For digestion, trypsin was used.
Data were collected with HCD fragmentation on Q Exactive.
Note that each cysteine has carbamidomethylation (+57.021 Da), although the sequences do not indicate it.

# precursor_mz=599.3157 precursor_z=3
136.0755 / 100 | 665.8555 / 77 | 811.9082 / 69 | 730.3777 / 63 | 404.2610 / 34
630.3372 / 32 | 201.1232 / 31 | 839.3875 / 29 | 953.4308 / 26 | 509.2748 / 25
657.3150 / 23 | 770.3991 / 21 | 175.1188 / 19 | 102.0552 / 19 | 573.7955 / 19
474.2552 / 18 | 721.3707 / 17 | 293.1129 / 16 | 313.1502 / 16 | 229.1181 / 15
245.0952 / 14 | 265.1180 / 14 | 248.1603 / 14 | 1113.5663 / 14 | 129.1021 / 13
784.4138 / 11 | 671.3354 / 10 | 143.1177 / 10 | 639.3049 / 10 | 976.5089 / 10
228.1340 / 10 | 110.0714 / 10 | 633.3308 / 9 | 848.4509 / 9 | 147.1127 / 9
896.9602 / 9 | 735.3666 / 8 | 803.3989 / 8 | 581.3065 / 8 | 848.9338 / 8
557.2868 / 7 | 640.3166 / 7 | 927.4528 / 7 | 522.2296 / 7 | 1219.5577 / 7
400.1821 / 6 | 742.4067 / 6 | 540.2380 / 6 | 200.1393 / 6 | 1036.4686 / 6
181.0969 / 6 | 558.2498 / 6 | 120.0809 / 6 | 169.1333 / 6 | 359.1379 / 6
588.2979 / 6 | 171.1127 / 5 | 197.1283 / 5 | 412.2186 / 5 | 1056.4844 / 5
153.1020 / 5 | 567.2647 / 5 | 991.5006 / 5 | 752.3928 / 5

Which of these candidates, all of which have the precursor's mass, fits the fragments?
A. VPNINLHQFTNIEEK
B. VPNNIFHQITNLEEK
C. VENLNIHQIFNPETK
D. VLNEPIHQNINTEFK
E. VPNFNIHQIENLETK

C
Matching b and y ions: 3 for A, 3 for B, 12 for C, 3 for D and 4 for E.

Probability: 0.99
Peak labels: 201.1232 [a2], 102.0552 [imm E], 474.2552 [y4], 229.1181 [b2], 248.1603 [y2], 1113.5663 [y9], 129.1021 [y1-H2O], 784.4138 [y13++], 976.5089 [y8], 110.0714 [imm H], 848.4509 [y7], 147.1127 [y1], 735.3666 [y6], 803.3989 [b7-NH3], 848.9338 [y14++], 557.2868 [y9++], 120.0809 [imm F], 588.2979 [y5]